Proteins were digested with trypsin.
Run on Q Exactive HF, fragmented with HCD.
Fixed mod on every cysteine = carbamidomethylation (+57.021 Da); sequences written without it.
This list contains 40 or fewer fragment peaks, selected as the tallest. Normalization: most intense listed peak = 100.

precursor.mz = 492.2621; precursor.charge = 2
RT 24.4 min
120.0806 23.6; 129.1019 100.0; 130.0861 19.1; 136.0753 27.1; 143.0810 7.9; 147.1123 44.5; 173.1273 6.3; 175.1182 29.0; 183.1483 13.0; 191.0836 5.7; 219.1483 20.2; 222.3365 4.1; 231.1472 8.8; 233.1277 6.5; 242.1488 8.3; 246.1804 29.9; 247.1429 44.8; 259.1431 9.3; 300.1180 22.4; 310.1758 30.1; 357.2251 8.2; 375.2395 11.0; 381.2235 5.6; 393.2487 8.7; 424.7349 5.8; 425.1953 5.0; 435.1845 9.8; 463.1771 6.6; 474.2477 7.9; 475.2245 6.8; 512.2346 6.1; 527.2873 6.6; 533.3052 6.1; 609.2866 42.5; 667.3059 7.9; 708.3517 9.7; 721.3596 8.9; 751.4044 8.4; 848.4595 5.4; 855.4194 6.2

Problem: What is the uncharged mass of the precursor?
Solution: Evaluating 2 × (m/z − 1.00728) gives 982.510 Da.

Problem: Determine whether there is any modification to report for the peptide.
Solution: The answer is no.

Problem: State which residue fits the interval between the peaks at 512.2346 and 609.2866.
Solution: A residue mass of 97.0528, that of proline (P), matches the observed gap of 97.0520.

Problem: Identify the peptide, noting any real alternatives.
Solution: KFVPSDYK - near certain, 99%

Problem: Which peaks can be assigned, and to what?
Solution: 120.08: F immonium | 129.10: y1-H2O | 130.09: y1-NH3 | 136.08: Y immonium | 147.11: y1 | 259.14: b2-NH3 | 300.12: int(PSD) | 310.18: y2 | 357.23: b3-H2O | 375.24: b3 | 425.20: y3 | 512.23: y4 | 609.29: y5 | 708.35: y6 | 855.42: y7

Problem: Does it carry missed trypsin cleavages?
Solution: 1: after K1.

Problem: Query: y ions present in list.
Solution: y1, y2, y3, y4, y5, y6 and y7.